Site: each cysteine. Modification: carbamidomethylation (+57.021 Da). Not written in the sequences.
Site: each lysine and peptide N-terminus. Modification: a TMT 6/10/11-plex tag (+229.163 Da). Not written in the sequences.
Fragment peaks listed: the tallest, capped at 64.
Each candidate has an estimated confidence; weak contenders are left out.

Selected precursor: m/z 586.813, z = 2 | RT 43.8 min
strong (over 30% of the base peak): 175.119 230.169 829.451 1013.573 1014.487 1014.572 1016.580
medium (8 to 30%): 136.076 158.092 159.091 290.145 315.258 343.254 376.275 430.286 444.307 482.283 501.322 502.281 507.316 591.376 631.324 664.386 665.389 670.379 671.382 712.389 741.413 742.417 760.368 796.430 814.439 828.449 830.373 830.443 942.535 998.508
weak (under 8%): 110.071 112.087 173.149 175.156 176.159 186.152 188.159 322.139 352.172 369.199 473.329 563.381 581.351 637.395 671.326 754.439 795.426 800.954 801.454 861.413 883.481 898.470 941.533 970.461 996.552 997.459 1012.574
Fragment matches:
  175.119 y1 +R
  290.145 y2 +D
  830.373 y6
  343.254 b1 +I
  444.307 b2 +T
  591.376 b3 +F
  754.439 b4 +Y
  883.481 b5 +E
  998.508 b6 +D
  158.092 y1-NH3
  315.258 a1
  563.381 a3
  112.087 imm(R-NH3)
  136.076 imm(Y)
  230.169 intact tag
Best hit: ITFYEDR, probability 99%
Modifications: only the fixed ones; Elemental formula: C51[13C]4H82N11[15N]O16; Calculated mass: 1171.6076 Da; Explained intensity: 30%; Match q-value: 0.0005; Order not shown by the fragments: none
Likely also present: NSAEETWMVIHGR, 3+, precursor 586.96. Ions: y3 369.199, y4 482.283, b3 502.281, y5 581.351, b4 631.324, b5 760.368, y7 898.470

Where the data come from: Sample from Mus musculus. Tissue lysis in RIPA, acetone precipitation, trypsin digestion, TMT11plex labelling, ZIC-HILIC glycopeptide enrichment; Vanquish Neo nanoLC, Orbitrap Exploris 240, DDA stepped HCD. Recorded for this sample: strain: C57BL/6N; sex: male and female mixed in TMT set. The protease here was trypsin. Acquisition details: instrument Orbitrap Exploris 240, fragmentation HCD.